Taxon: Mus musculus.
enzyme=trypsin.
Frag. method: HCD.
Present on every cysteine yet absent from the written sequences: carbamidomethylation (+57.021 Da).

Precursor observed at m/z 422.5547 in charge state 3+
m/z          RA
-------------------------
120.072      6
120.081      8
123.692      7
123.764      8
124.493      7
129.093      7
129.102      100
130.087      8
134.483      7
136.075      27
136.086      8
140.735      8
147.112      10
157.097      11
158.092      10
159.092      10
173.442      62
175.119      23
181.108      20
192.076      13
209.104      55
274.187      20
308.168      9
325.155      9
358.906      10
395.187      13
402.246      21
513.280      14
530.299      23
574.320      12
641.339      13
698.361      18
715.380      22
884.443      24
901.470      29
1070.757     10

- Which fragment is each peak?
  175.119: y1 +R
274.187: y2 +V
402.246: y3 +Q
530.299: y4 +Q
715.380: y6 +GQ
901.470: y7 +W
157.097: b2 +GV
158.092: y1-NH3
513.280: y4-NH3
641.339: y5-NH3
698.361: y6-NH3
884.443: y7-NH3
129.102: a2
181.108: int AH-CO
209.104: int AH
159.092: immonium W

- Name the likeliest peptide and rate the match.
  {"GVAHWGQQQVR": "99%"}

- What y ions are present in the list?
  y1, y2, y3, y4, y6 and y7.

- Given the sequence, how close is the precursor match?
  The calculated m/z is 422.5548, so the error is -0.2 ppm.